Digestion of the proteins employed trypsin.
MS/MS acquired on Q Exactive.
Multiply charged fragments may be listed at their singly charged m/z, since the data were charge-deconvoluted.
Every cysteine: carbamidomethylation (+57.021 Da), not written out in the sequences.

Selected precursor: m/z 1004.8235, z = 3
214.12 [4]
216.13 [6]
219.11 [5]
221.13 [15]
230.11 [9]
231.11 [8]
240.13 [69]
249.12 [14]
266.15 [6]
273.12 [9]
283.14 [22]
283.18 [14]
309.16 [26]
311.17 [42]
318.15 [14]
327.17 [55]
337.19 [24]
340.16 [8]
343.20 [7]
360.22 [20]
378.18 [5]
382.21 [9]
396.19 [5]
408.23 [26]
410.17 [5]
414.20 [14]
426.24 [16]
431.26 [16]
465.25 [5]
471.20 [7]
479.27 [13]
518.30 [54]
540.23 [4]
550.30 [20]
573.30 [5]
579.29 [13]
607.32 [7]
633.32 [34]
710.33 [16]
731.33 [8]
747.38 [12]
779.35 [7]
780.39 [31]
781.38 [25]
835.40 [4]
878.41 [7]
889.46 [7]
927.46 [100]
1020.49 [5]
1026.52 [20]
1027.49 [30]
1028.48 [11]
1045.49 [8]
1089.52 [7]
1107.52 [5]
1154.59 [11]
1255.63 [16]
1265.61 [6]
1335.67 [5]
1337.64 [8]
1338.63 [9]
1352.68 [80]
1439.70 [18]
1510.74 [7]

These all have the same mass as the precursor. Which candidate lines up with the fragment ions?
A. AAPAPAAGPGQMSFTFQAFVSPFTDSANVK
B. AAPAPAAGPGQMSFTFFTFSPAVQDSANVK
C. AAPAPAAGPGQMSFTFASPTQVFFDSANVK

C fits best. b and y ions matched to peaks: 15 for A, 15 for B and 22 for C.

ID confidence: 0.99
Peak annotations:
m/z 214.12: internal-NV
m/z 216.13: y(4)^2+
m/z 219.11: internal-FA
m/z 221.13: internal-FT-CO
m/z 230.11: internal-TQ
m/z 231.11: internal-FT-H2O
m/z 240.13: b(3)
m/z 249.12: internal-FT
m/z 266.15: internal-PAP
m/z 273.12: internal-SAN
m/z 283.14: internal-PGQ
m/z 283.18: a(4)
m/z 309.16: internal-PTQ-H2O
m/z 311.17: b(4)
m/z 327.17: internal-PTQ
m/z 337.19: internal-APAP
m/z 340.16: internal-GPGQ
m/z 343.20: y(3)-NH3
m/z 360.22: y(3)
m/z 378.18: internal-FTF-H2O
m/z 396.19: internal-FTF
m/z 408.23: b(5)
m/z 410.17: internal-FFD
m/z 414.20: internal-SPTQ
m/z 426.24: internal-PTQV
m/z 431.26: y(4)
m/z 465.25: internal-PAPAAG
m/z 479.27: b(6)
m/z 518.30: y(5)
m/z 550.30: b(7)
m/z 573.30: internal-PTQVF
m/z 607.32: b(8)
m/z 633.32: y(6)
m/z 780.39: y(7)
m/z 889.46: b(11)
m/z 927.46: y(8)
m/z 1020.49: b(12)
m/z 1026.52: y(9)
m/z 1089.52: b(13)-H2O
m/z 1107.52: b(13)
m/z 1154.59: y(10)
m/z 1255.63: y(11)
m/z 1335.67: y(12)-NH3
m/z 1337.64: b(15)-H2O
m/z 1338.63: b(15)-NH3
m/z 1352.68: y(12)
m/z 1439.70: y(13)
m/z 1510.74: y(14)